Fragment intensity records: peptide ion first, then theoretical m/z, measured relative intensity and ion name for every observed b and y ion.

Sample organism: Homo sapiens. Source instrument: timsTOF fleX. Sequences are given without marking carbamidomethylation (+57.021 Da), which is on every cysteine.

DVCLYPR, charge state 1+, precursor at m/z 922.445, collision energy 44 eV
807.418=50.0 y6
651.281=57.5 b5
548.319=86.2 y4
488.217=63.8 b4
435.235=31.2 y3
375.133=100.0 b3
272.172=55.0 y2

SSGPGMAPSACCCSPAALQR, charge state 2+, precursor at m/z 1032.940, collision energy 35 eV
1062.482=52.3 y9
588.245=54.6 b7
517.208=81.4 b6
487.299=100.0 y4
386.167=53.5 b5

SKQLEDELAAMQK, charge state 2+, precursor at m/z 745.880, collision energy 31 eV
1147.566=55.1 y10
1085.547=32.1 b10
1034.482=26.9 y9
1014.510=51.3 b9
943.473=93.6 b8
905.440=78.2 y8
830.389=50.0 b7
790.413=53.9 y7
701.346=12.8 b6
586.320=53.9 b5
548.286=68.0 y5
477.249=68.0 y4
457.277=100.0 b4
406.212=97.4 y3

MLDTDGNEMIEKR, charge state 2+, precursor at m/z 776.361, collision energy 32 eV
1307.590=100.0 y11
1192.563=47.8 y10
1007.381=36.2 b9
976.488=34.8 y8
919.467=87.0 y7
805.424=71.0 y6
676.381=94.2 y5
576.233=68.1 b5

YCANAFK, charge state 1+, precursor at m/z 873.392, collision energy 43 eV
710.329=96.8 y6
580.218=81.0 b5
550.298=34.9 y5
509.181=73.0 b4
479.261=100.0 y4
365.218=81.0 y3